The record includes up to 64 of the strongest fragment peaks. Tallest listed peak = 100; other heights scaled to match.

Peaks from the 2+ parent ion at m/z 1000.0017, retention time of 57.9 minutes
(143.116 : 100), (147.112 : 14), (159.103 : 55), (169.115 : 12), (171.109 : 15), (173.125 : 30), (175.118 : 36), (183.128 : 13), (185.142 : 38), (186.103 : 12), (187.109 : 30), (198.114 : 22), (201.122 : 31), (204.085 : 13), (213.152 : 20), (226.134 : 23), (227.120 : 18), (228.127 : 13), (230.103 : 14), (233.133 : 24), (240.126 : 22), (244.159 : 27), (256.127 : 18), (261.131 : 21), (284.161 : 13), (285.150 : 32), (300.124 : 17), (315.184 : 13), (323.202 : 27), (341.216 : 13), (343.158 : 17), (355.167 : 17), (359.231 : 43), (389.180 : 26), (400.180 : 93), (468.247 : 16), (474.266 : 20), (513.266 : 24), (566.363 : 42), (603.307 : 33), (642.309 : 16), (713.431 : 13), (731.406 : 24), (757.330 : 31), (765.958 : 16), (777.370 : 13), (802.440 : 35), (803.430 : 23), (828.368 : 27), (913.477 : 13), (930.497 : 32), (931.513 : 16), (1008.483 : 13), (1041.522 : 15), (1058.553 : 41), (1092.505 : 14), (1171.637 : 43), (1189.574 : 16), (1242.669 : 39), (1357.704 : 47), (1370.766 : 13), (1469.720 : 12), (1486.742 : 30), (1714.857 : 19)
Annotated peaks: 175.118 -> y1 +R, 474.266 -> y4 +DLA, 603.307 -> y5 +E, 731.406 -> y6 +K, 802.440 -> y7 +A, 930.497 -> y8 +Q, 1058.553 -> y9 +Q, 1171.637 -> y10 +L, 1242.669 -> y11 +A, 1357.704 -> y12 +D, 1486.742 -> y13 +E, 1714.857 -> y15 +DL, 285.150 -> b2 +[+57.0215]-LN, 400.180 -> b3 +D, 513.266 -> b4 +L, 642.309 -> b5 +E, 757.330 -> b6 +D, 828.368 -> b7 +A, 913.477 -> y8-NH3, 1041.522 -> y9-NH3, 1469.720 -> y13-NH3, 143.116 -> a1, 343.158 -> NDL internal
Proposed peptide: [+57.0215]-LNDLEDALQQAKEDLAR
Match probability: 75%

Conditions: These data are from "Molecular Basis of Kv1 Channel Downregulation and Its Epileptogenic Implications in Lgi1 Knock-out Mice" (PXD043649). Sample: Mus musculus. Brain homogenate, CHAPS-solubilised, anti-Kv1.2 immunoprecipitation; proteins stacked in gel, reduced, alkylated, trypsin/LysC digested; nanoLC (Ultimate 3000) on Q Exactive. The protease used was trypsin. Spectrometer: Q Exactive.